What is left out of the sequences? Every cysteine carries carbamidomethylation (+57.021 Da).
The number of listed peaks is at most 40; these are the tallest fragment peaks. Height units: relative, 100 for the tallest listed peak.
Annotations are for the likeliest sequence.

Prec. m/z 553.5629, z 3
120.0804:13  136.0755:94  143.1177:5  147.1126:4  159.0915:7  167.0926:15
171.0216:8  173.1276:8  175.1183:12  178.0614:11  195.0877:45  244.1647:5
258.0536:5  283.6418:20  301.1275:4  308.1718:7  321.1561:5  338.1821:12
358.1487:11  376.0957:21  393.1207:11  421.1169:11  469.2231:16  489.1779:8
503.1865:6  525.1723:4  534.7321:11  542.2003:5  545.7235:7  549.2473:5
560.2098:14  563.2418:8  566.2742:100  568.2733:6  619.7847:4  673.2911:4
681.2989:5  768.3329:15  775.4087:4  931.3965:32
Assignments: 175.1183: y1 +R, 338.1821: y2 +Y, 469.2231: y3 +M, 566.2742: y4 +P, 283.6418: y4^2, 681.2989: y5 +D, 768.3329: y6 +S, 931.3965: y7 +Y, 534.7321: y8^2 +H, 563.2418: y9^2 +G, 619.7847: y10^2 +L, 258.0536: b2 +CN[Ammonia-loss], 421.1169: b3 +Y, 321.1561: y2-17, 549.2473: y4-17, 393.1207: a3, 167.0926: int(GH-28), 195.0877: int(GH), 301.1275: int(HY), 308.1718: int(LGH), 358.1487: int(GHY), 503.1865: int(HYSD), 136.0755: imm(Y)
Best match: CN[Ammonia-loss]YLGHYSDPMYR
Est. probability: 75%
Alternatives: other, probability 25%
Observed mass: 1657.667 Da

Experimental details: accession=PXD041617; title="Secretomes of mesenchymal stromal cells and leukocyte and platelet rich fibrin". Taxonomy: Homo sapiens. Experimental condition: material: L-PRF conditioned medium; extract: conditioned medium, 3 kDa ultrafiltration. The peptides result from digestion with trypsin. Run on LTQ Orbitrap Elite, fragmented with HCD.